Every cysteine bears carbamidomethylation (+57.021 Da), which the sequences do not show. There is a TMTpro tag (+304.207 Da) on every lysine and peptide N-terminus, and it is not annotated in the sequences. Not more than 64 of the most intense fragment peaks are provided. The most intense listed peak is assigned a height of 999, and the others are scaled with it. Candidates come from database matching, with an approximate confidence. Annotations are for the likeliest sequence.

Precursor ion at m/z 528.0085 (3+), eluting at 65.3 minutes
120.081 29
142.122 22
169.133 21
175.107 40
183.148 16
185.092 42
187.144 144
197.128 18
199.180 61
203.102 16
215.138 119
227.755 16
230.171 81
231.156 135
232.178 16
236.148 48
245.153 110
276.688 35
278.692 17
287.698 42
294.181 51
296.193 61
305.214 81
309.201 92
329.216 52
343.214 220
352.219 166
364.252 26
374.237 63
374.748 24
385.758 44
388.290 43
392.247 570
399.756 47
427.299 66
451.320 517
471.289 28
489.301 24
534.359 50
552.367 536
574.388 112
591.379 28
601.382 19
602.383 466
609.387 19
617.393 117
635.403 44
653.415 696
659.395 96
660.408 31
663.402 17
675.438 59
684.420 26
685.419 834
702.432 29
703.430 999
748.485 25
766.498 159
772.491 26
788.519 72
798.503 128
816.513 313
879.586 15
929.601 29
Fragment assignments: {"175.107": "int(TT-CO)", "185.092": "int(TT-H2O)", "187.144": "int(IT-CO)", "197.128": "int(IT-H2O)", "203.102": "int(TT)", "215.138": "int(IT)", "276.688": "y2++", "305.214": "tag ion", "364.252": "a1", "374.748": "y4-H2O++", "392.247": "b1", "451.320": "y1", "471.289": "b2-H2O", "489.301": "b2", "534.359": "y2-H2O", "552.367": "y2", "574.388": "a3", "602.383": "b3", "635.403": "y3-H2O", "653.415": "y3", "675.438": "a4", "685.419": "b4-H2O", "703.430": "b4", "748.485": "y4-H2O", "766.498": "y4", "788.519": "a5", "798.503": "b5-H2O", "816.513": "b5", "879.586": "y5", "929.601": "b6"}
Likeliest peptide: SPITIITTK
Match confidence: 0.99
PTMs: only the fixed ones | Elemental formula: C60[13C]14H130N12[15N]4O20 | Matched intensity: 76% | Bond coverage: 8 of 8 | Taxon: Homo sapiens

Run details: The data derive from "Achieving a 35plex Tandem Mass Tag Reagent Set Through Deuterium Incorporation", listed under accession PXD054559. Species: Homo sapiens. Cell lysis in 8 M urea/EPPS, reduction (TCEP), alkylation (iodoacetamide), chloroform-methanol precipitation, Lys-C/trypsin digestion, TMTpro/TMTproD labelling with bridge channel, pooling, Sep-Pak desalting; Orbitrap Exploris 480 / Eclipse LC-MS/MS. Digestion was done with trypsin. Fragmentation used: HCD.